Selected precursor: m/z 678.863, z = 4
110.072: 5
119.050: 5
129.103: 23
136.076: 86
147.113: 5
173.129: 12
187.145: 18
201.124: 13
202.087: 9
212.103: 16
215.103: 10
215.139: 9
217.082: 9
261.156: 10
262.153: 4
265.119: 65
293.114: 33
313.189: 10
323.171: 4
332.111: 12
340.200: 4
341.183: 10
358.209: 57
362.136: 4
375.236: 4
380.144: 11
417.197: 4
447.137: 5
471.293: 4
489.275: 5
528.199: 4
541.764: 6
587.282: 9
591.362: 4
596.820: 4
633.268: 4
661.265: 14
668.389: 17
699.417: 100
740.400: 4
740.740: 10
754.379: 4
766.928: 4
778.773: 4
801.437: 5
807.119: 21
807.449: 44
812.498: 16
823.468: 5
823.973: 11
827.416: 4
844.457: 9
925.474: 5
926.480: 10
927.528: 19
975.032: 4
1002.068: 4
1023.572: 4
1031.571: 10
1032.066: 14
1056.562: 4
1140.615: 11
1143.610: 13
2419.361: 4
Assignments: 147.113 = y1+ | 261.156 = y2+ | 358.209 = y3+ | 471.293 = y4+ | 1002.068 = y18++ | 668.389 = y18+++ | 740.400 = y20+++ | 807.119 = y22+++ | 293.114 = b2+ | 380.144 = b3+ | 129.103 = y1-H2O+ | 340.200 = y3-H2O+ | 341.183 = y3-NH3+ | 362.136 = b3-H2O+ | 265.119 = a2+ | 313.189 = internal-PSK | 417.197 = internal-SLTD | 110.072 = immonium H | 136.076 = immonium Y | 740.740 = y20+++ isotope | 807.449 = y22+++ isotope
Candidates, best first:
1. YESLTDPSKLDSGKELHINLIPNK picked at isotope +1 (0.45)
2. YESLTDPSKLDSGKELHIN[Deamidated]LIPNK (0.45)
A deamidated peptide is hard to tell from a heavier isotope of the unmodified one.
Measured neutral mass: 2711.423 Da (M+1 peak)
Likely interfering peptide: VDSEDLPLNISR, 2+, precursor 679.35. Ions: 215.103 = b2+ | 262.153 = y2+ | 375.236 = y3+ | 489.275 = y4+ | 699.417 = y6+ | 812.498 = y7+ | 927.528 = y8+ | 1143.610 = y10+

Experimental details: Taxonomy: Homo sapiens. Fragmentation | HCD.